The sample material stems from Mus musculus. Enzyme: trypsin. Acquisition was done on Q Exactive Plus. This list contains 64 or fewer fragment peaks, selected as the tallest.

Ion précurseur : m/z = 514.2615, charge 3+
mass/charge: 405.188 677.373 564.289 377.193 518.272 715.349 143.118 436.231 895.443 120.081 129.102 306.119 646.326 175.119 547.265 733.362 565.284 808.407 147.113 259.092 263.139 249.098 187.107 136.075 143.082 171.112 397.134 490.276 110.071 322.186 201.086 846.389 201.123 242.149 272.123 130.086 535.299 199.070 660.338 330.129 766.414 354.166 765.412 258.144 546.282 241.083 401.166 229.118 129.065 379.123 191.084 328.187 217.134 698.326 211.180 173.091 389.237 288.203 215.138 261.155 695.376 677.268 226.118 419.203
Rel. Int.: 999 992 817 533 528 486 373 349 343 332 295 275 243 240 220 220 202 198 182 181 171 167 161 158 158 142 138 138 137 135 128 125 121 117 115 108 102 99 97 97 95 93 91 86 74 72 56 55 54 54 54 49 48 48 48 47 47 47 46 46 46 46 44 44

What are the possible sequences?
[Gln->pyro-Glu]-QHGVLQSMLQNFR - firm, 99%

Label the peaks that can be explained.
{"175.12": "y_1", "322.19": "y_2", "436.23": "y_3", "564.29": "y_4", "677.37": "y_5", "808.41": "y_6", "895.44": "y_7", "249.10": "b_2", "306.12": "b_3", "405.19": "b_4", "518.27": "b_5", "646.33": "b_6", "733.36": "b_7", "419.20": "y_3-NH3", "546.28": "y_4-H2O", "547.27": "y_4-NH3", "715.35": "b_7-H2O", "846.39": "b_8-H2O", "377.19": "a_4", "490.28": "a_5", "242.15": "internal LQ", "110.07": "H immonium", "120.08": "F immonium"}

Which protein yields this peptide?
G protein-regulated inducer of neurite outgrowth 3 (Gprin3, Q8BWS5), residues 736 to 748.

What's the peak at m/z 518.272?
You are looking at b_5 at m/z 518.272, which corresponds to the first 5 residues (QHGVL), charge 1+.

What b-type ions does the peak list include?
b2, b3, b4, b5, b6 and b7.

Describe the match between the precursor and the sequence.
m/z (calc) = 514.2612; error = +0.7 ppm.